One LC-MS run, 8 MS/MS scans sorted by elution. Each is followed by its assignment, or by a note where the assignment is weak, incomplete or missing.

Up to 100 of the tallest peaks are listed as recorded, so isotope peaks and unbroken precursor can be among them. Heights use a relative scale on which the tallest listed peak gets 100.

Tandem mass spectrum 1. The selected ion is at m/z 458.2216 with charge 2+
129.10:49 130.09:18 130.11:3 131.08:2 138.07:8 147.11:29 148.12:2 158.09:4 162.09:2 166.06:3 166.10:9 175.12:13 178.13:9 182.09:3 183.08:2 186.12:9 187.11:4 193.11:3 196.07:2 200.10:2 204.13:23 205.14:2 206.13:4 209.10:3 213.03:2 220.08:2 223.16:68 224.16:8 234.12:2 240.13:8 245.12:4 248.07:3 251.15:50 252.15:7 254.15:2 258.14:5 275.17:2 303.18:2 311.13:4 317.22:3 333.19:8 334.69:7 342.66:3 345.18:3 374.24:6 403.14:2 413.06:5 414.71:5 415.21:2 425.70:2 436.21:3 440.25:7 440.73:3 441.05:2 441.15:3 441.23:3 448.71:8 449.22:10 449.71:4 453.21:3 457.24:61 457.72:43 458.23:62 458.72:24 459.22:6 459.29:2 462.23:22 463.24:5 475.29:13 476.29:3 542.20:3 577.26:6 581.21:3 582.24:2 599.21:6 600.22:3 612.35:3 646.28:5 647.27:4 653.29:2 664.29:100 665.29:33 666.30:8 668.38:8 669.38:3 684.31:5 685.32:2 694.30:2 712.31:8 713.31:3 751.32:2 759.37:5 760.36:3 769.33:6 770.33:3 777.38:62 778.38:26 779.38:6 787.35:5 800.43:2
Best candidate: HLSDEASR with an M+1 precursor
Confidence in the match: near certain, 99%
Competing matches: none
Calculated mass: 913.4254 Da
Peak identities: y_1-NH3 at 158.09, y_1 at 175.12, a_2 at 223.16, a_2 13C at 224.16, y_2-NH3 at 245.12, b_2 at 251.15, b_2 13C at 252.15, y_3 at 333.19, precursor-H2O++ at 448.71, precursor-H2O++ 13C at 449.22, precursor-H2O++ 13C2 at 449.71, b_4 at 453.21, precursor++ at 457.72, precursor++ 13C at 458.23, precursor++ 13C2 at 458.72, y_4 at 462.23, y_4 13C at 463.24, y_5 at 577.26, y_6-H2O at 646.28, y_6-NH3 at 647.27, b_6 at 653.29, y_6 at 664.29, y_6 13C at 665.29, y_6 13C2 at 666.30, y_7-H2O at 759.37, y_7 at 777.38, y_7 13C at 778.38, y_7 13C2 at 779.38

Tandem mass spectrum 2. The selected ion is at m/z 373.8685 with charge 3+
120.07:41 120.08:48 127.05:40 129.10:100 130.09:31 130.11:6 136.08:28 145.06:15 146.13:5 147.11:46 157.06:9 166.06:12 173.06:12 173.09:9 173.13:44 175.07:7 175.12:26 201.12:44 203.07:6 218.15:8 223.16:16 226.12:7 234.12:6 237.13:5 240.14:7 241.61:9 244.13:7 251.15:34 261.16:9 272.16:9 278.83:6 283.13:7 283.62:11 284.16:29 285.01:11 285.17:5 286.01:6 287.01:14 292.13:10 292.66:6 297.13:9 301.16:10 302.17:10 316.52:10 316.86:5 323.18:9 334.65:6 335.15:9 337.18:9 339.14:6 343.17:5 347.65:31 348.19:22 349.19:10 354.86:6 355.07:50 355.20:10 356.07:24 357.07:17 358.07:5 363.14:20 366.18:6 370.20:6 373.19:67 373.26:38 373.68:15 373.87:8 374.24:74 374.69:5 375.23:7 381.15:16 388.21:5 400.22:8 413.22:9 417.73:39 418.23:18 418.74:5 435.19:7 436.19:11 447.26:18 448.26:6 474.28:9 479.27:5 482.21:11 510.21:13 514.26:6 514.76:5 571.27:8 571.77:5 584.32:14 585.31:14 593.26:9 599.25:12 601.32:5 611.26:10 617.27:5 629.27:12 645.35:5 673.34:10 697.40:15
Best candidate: GDIHLHVSNK
Confidence in the match: near certain, 99%
Competing matches: none
Calculated mass: 1118.5833 Da
Peak identities: y_1-H2O at 129.10, y_1-NH3 at 130.09, y_1-H2O 13C at 130.11, a_2 at 145.06, y_1 at 147.11, b_2 at 173.06, y_2-NH3 at 244.13, y_2 at 261.16, y_7+++ at 278.83, y_5++ at 292.66, y_8+++ at 316.52, y_8+++ 13C at 316.86, b_6++ at 337.18, y_3 at 348.19, y_3 13C at 349.19, y_9+++ at 354.86, internal-DIH at 366.18, precursor+++ at 373.87, internal-HLH at 388.21, y_7++ at 417.73, y_7++ 13C at 418.23, y_7++ 13C2 at 418.74, y_4 at 447.26, y_4 13C at 448.26, y_8++ at 474.28, y_5 at 584.32, a_6 at 645.35, b_6 at 673.34, y_6 at 697.40

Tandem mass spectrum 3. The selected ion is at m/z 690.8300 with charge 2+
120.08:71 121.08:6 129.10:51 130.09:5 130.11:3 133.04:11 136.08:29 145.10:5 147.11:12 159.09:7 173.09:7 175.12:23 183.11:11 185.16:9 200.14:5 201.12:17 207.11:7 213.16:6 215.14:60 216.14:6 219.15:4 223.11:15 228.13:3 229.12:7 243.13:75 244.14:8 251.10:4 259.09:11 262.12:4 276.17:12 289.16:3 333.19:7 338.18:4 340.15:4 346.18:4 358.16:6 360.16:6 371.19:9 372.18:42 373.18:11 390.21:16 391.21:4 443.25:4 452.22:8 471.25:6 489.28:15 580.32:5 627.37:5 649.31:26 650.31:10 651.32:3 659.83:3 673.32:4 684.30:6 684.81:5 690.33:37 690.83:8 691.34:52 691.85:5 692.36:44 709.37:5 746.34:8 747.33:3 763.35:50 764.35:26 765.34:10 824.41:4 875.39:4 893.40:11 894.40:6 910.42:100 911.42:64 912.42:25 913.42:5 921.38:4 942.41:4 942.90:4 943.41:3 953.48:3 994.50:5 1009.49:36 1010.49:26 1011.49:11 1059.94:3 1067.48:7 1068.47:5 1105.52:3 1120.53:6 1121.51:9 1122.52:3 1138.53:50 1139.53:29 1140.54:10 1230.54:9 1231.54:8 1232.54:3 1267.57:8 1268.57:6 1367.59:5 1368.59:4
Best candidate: LEQ[+0.9840]VFNC[+57.0215]VNTR
Confidence in the match: near certain, 99%
Competing matches: none
Calculated mass: 1379.6504 Da
Peak identities: immonium F at 120.08, immonium F 13C at 121.08, immonium C(cam) at 133.04, y_1 at 175.12, internal-Q[+0.9840]V-CO at 201.12, a_2 at 215.14, a_2 13C at 216.14, internal-Q[+0.9840]V at 229.12, b_2 at 243.13, b_2 13C at 244.14, internal-EQ[+0.9840] at 259.09, internal-FN at 262.12, y_2 at 276.17, internal-EQ[+0.9840]V-H2O at 340.15, internal-EQ[+0.9840]V at 358.16, b_3 at 372.18, b_3 13C at 373.18, y_3 at 390.21, y_3 13C at 391.21, a_4 at 443.25, b_4 at 471.25, y_4 at 489.28, y_5 at 649.31, y_5 13C at 650.31, y_5 13C2 at 651.32, precursor++ at 690.83, y_6 at 763.35, y_6 13C at 764.35, y_7-NH3 at 893.40, y_7-NH3 13C at 894.40, y_7 at 910.42, y_7 13C at 911.42, y_7 13C2 at 912.42, y_7 13C3 at 913.42, y_8 at 1009.49, y_8 13C at 1010.49, y_8 13C2 at 1011.49, y_9-H2O at 1120.53, y_9-NH3 at 1121.51, y_9-NH3 13C at 1122.52, y_9 at 1138.53, y_9 13C at 1139.53, y_9 13C2 at 1140.54, y_10 at 1267.57, y_10 13C at 1268.57

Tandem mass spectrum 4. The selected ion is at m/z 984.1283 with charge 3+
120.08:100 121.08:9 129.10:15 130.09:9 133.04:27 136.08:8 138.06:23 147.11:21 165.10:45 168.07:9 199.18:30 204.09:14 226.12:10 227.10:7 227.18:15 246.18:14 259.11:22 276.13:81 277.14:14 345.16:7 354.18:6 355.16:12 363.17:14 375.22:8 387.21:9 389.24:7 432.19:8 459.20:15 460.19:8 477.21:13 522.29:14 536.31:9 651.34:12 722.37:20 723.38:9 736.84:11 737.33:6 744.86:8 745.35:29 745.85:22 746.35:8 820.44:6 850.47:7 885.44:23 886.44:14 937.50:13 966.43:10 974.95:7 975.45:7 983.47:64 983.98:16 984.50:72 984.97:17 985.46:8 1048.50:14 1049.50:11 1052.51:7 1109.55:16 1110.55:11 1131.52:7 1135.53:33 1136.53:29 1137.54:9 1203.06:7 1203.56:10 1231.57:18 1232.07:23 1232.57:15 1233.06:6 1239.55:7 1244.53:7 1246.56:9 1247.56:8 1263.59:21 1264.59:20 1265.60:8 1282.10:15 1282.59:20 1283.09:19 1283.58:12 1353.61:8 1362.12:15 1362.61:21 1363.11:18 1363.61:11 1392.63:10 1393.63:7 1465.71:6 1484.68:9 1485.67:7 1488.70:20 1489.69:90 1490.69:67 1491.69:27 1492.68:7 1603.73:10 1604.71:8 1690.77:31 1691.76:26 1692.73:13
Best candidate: LLC[+57.0215]TGGSSAYRDAISC[+57.0215]QGDSGGSLFLEK with an M+1 precursor
Confidence in the match: near certain, 99%
Competing matches: none
Calculated mass: 2948.3644 Da
Peak identities: immonium F at 120.08, immonium F 13C at 121.08, y_1-H2O at 129.10, y_1-NH3 at 130.09, immonium C(cam) at 133.04, immonium Y at 136.08, y_1 at 147.11, a_2 at 199.18, b_2 at 227.18, b_3 at 387.21, y_3 at 389.24, internal-LC[+57.0215]TG at 432.19, y_4 at 536.31, y_8 at 850.47, y_9 at 937.50, y_10 at 1052.51, y_11 at 1109.55, y_11 13C at 1110.55, y_23++ at 1203.06, y_23++ 13C at 1203.56, y_24++ at 1231.57, y_24++ 13C at 1232.07, y_24++ 13C2 at 1232.57, y_24++ 13C3 at 1233.06, b_12-H2O at 1263.59, b_12-H2O 13C at 1264.59, b_12-H2O 13C2 at 1265.60, y_25++ at 1282.10, y_25++ 13C at 1282.59, y_25++ 13C2 at 1283.09, y_26-NH3++ at 1353.61, y_26++ at 1362.12, y_26++ 13C at 1362.61, y_26++ 13C2 at 1363.11, y_26++ 13C3 at 1363.61, b_14 at 1465.71, y_14 at 1484.68

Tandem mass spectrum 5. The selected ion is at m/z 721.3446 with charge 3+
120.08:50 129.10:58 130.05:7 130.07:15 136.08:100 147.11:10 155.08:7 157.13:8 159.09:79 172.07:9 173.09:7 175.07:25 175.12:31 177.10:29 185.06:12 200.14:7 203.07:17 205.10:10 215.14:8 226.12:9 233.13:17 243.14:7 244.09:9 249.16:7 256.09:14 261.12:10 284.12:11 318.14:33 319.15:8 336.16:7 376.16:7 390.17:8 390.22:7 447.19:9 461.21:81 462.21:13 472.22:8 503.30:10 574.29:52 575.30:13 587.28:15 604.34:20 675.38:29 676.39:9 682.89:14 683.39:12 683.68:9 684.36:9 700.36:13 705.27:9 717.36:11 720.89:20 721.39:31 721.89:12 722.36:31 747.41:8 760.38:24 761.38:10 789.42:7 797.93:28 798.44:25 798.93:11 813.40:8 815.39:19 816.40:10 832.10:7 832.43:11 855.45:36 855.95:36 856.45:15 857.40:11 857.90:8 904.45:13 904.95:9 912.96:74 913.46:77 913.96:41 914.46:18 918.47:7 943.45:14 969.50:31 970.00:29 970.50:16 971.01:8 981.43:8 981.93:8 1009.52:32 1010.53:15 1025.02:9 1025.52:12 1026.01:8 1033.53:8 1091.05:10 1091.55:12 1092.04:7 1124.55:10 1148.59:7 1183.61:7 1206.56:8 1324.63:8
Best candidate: ATYIPYEAEDPVEC[+57.0215]LHVR
Confidence in the match: near certain, 99%
Competing matches: none
Calculated mass: 2161.0150 Da
Peak identities: immonium Y at 136.08, b_2-H2O at 155.08, b_2 at 173.09, y_1 at 175.12, b_3-H2O at 318.14, b_3-H2O 13C at 319.15, b_3 at 336.16, y_5 at 684.36, y_6 at 813.40, y_14++ at 857.40, y_14++ 13C at 857.90, y_8 at 1009.52, y_8 13C at 1010.53, y_9 at 1124.55, y_11 at 1324.63

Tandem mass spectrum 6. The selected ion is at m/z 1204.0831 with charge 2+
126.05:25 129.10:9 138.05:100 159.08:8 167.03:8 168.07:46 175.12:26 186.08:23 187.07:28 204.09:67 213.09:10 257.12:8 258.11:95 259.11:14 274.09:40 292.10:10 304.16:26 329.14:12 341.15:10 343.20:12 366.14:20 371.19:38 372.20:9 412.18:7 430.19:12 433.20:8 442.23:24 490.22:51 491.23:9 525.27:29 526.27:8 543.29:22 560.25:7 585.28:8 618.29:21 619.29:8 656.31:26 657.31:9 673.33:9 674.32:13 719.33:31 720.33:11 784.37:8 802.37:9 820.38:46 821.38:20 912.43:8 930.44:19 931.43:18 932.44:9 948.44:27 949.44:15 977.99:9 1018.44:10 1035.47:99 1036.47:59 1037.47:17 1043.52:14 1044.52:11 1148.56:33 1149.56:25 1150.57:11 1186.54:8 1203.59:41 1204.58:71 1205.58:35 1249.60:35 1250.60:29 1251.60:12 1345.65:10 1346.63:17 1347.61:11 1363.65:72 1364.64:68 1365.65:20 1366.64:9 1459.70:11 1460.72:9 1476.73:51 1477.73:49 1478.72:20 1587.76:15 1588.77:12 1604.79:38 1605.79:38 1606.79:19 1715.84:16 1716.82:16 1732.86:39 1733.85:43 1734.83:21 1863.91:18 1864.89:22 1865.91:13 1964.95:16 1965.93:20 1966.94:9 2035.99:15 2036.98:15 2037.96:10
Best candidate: DAAIATMQQLNTLSQTTQGEER with an M+1 precursor
Confidence in the match: near certain, 99%
Competing matches: none
Calculated mass: 2405.1493 Da
Peak identities: a_2 at 159.08, y_1 at 175.12, b_2 at 187.07, internal-QQ at 257.12, b_3 at 258.11, b_3 13C at 259.11, y_2 at 304.16, a_4 at 343.20, b_4 at 371.19, b_4 13C at 372.20, y_3 at 433.20, b_5 at 442.23, y_4 at 490.22, y_4 13C at 491.23, b_6-H2O at 525.27, b_6-H2O 13C at 526.27, y_5 at 618.29, y_5 13C at 619.29, b_7-H2O at 656.31, b_7-H2O 13C at 657.31, y_12-H2O++ at 673.33, b_7 at 674.32, y_6 at 719.33, y_6 13C at 720.33, b_8-H2O at 784.37, b_8 at 802.37, y_7 at 820.38, y_7 13C at 821.38, b_9-H2O at 912.43, b_9 at 930.44, y_8 at 948.44, y_8 13C at 949.44, y_9-NH3 at 1018.44, y_9 at 1035.47, y_9 13C at 1036.47, y_9 13C2 at 1037.47, b_10 at 1043.52, b_10 13C at 1044.52, y_10 at 1148.56, y_10 13C at 1149.56, y_10 13C2 at 1150.57, precursor++ at 1203.59, y_11 at 1249.60, y_11 13C at 1250.60, y_11 13C2 at 1251.60, y_12-H2O at 1345.65, y_12-NH3 at 1346.63, y_12 at 1363.65, y_12 13C at 1364.64, y_12 13C2 at 1365.65, y_12 13C3 at 1366.64, y_13-NH3 at 1459.70, y_13 at 1476.73, y_13 13C at 1477.73, y_14-NH3 at 1587.76, y_14-NH3 13C at 1588.77, y_14 at 1604.79, y_14 13C at 1605.79, y_14 13C2 at 1606.79, y_15-NH3 at 1715.84, y_15 at 1732.86, y_16 at 1863.91, y_17 at 1964.95, y_18 at 2035.99

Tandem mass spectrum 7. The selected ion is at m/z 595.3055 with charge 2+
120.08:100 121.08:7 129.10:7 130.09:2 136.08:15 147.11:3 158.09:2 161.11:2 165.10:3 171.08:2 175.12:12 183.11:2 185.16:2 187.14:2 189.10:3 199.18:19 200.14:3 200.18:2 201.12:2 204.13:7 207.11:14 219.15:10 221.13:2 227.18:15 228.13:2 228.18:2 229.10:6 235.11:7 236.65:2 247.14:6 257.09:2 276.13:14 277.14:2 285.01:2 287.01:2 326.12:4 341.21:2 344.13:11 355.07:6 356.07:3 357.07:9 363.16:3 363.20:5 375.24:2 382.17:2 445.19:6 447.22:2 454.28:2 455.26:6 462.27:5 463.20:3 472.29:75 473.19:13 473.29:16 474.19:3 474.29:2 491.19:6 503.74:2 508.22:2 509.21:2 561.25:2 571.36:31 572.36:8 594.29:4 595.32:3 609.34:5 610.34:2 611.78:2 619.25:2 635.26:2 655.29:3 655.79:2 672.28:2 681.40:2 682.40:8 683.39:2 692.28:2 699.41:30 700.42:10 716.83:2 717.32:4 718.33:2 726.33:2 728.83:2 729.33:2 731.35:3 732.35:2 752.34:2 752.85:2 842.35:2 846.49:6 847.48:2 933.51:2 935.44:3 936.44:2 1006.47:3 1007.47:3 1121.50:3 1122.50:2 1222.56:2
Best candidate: C[+39.9949]LSFQVPTVR
Confidence in the match: likely, 75%
Competing matches: none
Peak identities: immonium F at 120.08, immonium F 13C at 121.08, y_1-NH3 at 158.09, y_1 at 175.12, internal-LS-H2O at 183.11, internal-QV-CO at 200.14, internal-LS at 201.12, internal-SF-CO at 207.11, internal-QV at 228.13, a_2 at 229.10, internal-SF at 235.11, b_2 at 257.09, internal-FQ at 276.13, internal-FQ 13C at 277.14, b_3-H2O at 326.12, y_6-H2O++ at 341.21, b_3 at 344.13, y_4-H2O at 454.28, y_4-NH3 at 455.26, a_4 at 463.20, y_4 at 472.29, b_4-H2O at 473.19, y_4 13C at 473.29, b_4-H2O 13C at 474.19, y_4 13C2 at 474.29, b_4 at 491.19, y_5 at 571.36, y_5 13C at 572.36, b_5 at 619.25, y_6-H2O at 681.40, y_6 at 699.41, y_6 13C at 700.42, y_7 at 846.49, y_7 13C at 847.48, y_8 at 933.51

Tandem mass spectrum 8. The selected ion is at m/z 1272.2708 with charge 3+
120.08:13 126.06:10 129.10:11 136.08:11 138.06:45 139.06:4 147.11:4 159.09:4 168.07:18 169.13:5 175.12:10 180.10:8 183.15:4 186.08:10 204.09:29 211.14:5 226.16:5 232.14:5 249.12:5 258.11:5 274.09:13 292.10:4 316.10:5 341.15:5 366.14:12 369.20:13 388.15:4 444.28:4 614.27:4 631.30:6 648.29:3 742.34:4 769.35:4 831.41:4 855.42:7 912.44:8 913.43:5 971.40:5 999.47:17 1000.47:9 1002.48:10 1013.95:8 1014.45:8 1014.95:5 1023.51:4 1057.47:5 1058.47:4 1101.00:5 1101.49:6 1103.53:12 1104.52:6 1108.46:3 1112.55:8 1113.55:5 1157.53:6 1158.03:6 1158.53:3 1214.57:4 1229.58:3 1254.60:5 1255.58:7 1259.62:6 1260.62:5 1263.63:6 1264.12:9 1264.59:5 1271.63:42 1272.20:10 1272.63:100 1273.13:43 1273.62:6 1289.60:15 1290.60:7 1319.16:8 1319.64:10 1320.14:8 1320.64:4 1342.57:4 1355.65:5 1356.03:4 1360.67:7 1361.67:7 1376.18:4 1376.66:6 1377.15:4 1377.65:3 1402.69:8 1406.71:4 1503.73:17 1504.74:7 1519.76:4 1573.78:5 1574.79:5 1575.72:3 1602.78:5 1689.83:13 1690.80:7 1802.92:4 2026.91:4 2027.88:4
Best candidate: EFEELQSTVNPLLLSSPGGC[+57.0215]LSLSFHSDYSNTER with an M+1 precursor
Confidence in the match: very likely, 90%
Competing matches: none
Calculated mass: 3812.7839 Da
Peak identities: immonium F at 120.08, immonium Y at 136.08, y_1 at 175.12, a_2 at 249.12, b_3-H2O at 388.15, b_5 at 648.29, y_6 at 769.35, y_8 at 971.40, y_18++ at 1013.95, y_18++ 13C at 1014.45, y_18++ 13C2 at 1014.95, y_19++ at 1057.47, y_20++ at 1101.00, y_9 at 1108.46, y_21++ at 1157.53, y_21++ 13C at 1158.03, y_21++ 13C2 at 1158.53, y_24++ at 1319.16, y_11 at 1342.57, y_25++ at 1376.18, y_28++ at 1519.76, y_18 at 2026.91

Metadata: The analysed material came from Dicentrarchus labrax. Proteins were digested with trypsin. The peptides were measured on Orbitrap Exploris 480.